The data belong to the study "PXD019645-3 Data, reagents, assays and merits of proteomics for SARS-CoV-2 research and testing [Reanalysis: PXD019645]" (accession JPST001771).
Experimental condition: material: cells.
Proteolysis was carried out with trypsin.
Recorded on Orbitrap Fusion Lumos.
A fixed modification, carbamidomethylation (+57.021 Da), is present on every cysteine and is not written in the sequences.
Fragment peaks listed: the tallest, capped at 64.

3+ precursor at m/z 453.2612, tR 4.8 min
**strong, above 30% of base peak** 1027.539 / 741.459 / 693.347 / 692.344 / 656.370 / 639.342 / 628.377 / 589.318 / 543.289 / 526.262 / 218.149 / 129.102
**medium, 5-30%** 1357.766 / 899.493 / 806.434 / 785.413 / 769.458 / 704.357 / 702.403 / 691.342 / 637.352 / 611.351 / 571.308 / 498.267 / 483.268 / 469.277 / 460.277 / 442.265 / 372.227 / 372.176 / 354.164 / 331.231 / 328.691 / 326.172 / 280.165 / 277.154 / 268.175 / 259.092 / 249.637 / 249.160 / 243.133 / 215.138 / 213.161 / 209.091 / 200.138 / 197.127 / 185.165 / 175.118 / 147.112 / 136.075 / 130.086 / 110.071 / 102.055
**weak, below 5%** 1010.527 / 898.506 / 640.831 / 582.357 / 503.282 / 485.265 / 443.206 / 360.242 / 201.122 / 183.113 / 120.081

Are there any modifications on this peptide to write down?
No, there is none to report.

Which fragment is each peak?
y1+ = 147.11, y2+ = 218.15, y3+ = 331.23, y4+ = 460.28, y5+ = 589.32, y6+ = 702.40, b4+ = 543.29, b5+ = 656.37, b5++ = 328.69, b6+ = 769.46, b7+ = 898.51, b8+ = 1027.54, y1-H2O+ = 129.10, y1-NH3+ = 130.09, y2-H2O+ = 200.14, y2-NH3+ = 201.12, y4-H2O+ = 442.27, y5-H2O+ = 571.31, b2-NH3+ = 268.18, b4-NH3+ = 526.26, b5-NH3+ = 639.34, b8-NH3+ = 1010.53, a5+ = 628.38, a6+ = 741.46, precursor+ = 1357.77, internal EI-CO = 215.14, internal EI = 243.13, internal EE = 259.09, internal EEI-H2O = 354.16, internal EEI = 372.18, Imm-E = 102.06

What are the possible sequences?
KREEILEEIAK (confidence 99%)